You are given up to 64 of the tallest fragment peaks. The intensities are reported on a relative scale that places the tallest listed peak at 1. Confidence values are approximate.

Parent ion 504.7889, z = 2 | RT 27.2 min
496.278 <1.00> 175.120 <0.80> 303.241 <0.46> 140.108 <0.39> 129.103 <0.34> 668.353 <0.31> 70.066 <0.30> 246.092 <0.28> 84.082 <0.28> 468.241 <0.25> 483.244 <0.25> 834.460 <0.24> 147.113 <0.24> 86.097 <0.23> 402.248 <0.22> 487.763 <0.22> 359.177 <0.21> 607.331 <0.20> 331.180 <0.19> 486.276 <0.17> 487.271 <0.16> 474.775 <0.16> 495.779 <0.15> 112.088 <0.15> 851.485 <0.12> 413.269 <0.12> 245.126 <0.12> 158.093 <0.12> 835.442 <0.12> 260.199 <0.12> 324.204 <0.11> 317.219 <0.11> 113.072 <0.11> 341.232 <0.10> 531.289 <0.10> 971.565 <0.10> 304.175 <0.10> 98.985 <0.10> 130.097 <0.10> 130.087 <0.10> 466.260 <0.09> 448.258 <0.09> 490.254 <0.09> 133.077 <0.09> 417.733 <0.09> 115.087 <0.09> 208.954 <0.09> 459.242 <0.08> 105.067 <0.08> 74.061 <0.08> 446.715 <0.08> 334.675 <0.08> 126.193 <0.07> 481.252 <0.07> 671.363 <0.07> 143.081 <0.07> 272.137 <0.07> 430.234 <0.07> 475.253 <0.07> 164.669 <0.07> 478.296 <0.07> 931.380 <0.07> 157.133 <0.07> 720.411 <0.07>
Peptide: K(prop)RHELNR
Confidence: 80%
Other contenders: something unlisted, probability 20%
Observed mass: 1007.563 Da
Peak labels: imm(L/I) = 86.097, imm(R-NH3) = 112.088, a1 = 157.133, y1-NH3 = 158.093, y1 = 175.120, y2-NH3 = 272.137, b4 2+ = 304.175, b2-NH3 = 324.204, y5 2+ = 334.675, b2 = 341.232, y3 = 402.248, b6 2+ = 417.733, b3 = 478.296, precursor-H2O 2+ = 495.779, precursor-NH3 2+ = 496.278, y4 = 531.289, b4 = 607.331, y5 = 668.353, b5 = 720.411, b6 = 834.460

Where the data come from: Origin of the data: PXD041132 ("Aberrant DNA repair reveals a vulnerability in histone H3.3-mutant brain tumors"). The specimen is from Homo sapiens. Protein digestion was performed with trypsin. Setup: Q Exactive HF, HCD.